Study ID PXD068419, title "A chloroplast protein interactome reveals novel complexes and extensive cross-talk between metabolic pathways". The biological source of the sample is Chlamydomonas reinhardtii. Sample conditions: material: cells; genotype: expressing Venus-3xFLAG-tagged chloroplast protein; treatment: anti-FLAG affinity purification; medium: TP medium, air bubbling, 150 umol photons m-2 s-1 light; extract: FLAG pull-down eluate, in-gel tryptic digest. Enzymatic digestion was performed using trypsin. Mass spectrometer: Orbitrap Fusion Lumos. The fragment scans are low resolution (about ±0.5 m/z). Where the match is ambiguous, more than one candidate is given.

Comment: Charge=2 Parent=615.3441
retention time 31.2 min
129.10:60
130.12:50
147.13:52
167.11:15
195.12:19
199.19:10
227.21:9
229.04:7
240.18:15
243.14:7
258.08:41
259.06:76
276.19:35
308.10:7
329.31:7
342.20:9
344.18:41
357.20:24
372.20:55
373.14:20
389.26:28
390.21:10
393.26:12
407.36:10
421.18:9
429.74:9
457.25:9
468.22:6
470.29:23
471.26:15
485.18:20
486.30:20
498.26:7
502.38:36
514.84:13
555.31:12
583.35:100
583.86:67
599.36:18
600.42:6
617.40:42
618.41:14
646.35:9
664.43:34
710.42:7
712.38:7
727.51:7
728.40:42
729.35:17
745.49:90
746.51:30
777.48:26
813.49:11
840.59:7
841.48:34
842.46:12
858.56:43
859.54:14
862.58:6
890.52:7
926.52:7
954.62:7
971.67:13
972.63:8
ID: (pyro)-QM(ox)IIKDILEK
Est. probability: 0.99
Other possibilities: n/a
Modified residues: cyclisation to pyroglutamate on the N-terminus and oxidation on M2 | Molecular formula: C55H96N12O17S | Theoretical neutral mass: 1228.6737 Da | Precursor mass error: -0.1 ppm | Intensity explained: 57% | Neutral mass: 1228.674 Da | Residues the ladder does not order: Q1-M2
Fragment annotation:
y(6)	745.49
b(2)	259.06
y(1)-H2O	129.10
b(3)	372.20
y(1)	147.13
y(7)	858.56
y(5)	617.40
b(6)	728.40
a(3)	344.18
y(4)	502.38
y(2)	276.19
b(7)	841.48
y(6) iso1	746.51
y(3)	389.26
b(4)	485.18
y(5)-H2O	599.36
b(6) iso1	729.35
y(7) iso1	859.54
y(5) iso1	618.41
y(8)	971.67
b(7) iso1	842.46
a(7)	813.49
y(3) iso1	390.21
a(4)	457.25
y(7)++	429.74
y(8) iso1	972.63
y(6)-H2O	727.51
b(6)-H2O	710.42
y(7)-H2O	840.59
a(8)	926.52
b(4)-NH3	468.22